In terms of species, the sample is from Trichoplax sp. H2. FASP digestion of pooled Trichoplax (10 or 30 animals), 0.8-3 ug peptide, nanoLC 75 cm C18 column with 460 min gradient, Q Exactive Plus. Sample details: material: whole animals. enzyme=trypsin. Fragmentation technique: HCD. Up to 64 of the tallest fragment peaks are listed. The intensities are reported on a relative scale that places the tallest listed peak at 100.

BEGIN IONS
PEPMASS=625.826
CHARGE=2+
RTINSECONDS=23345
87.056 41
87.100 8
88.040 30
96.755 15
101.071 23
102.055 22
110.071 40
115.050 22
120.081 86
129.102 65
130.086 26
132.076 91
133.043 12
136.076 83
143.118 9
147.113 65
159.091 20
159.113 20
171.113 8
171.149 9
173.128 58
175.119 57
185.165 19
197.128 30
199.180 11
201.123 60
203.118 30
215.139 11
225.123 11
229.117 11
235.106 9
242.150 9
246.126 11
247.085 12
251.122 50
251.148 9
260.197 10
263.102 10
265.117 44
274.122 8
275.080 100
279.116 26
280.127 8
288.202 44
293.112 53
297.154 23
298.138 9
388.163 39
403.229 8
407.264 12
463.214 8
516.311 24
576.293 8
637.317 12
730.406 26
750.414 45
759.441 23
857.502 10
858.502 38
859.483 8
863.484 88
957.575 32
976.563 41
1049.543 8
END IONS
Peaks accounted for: 87.056 (a1), 88.040 (Imm-D), 120.081 (Imm-F), 129.102 (y1-H2O), 130.086 (y1-NH3), 133.043 (Imm-C(cam)), 147.113 (y1), 247.085 (a2), 260.197 (y2), 275.080 (b2), 388.163 (b3), 407.264 (y3), 637.317 (y5), 863.484 (y7), 976.563 (y8)
Peptide matches:
1) NC[+57.0215]ILLDDFLK - 99%
Modifications: carbamidomethylation on C2; Explained intensity: 34%; Bond coverage: 6 of 9; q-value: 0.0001